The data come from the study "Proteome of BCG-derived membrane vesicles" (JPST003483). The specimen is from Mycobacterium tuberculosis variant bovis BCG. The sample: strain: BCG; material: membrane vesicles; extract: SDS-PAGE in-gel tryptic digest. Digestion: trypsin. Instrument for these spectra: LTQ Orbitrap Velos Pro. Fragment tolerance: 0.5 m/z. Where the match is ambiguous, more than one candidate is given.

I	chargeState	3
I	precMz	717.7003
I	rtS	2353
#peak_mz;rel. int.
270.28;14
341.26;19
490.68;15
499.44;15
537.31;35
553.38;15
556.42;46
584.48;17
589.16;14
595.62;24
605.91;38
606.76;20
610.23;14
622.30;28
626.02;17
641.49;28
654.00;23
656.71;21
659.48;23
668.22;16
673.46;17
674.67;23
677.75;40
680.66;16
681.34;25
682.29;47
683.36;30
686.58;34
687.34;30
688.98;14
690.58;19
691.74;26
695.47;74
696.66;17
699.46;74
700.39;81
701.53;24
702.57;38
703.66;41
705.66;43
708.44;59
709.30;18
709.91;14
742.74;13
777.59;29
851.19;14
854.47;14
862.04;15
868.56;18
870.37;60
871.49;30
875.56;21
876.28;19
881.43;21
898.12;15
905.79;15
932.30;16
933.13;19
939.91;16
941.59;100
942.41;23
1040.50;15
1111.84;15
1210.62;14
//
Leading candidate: [Carbamidomethyl]-LVAAGDVDTVIVAFTDM[Oxidation]QGR
Confidence: 35%
Measured neutral mass: 2150.079 Da
Annotation:
622.30,y5
870.37,y7
1040.50,y9
677.75,y12(2+)
270.28,b2
341.26,b3
584.48,b6
556.42,b11(2+)
1210.62,b12
605.91,b12(2+)
641.49,b13(2+)
881.43,b9-H2O
941.59,y18(2+) or y8
871.49,y7 M+1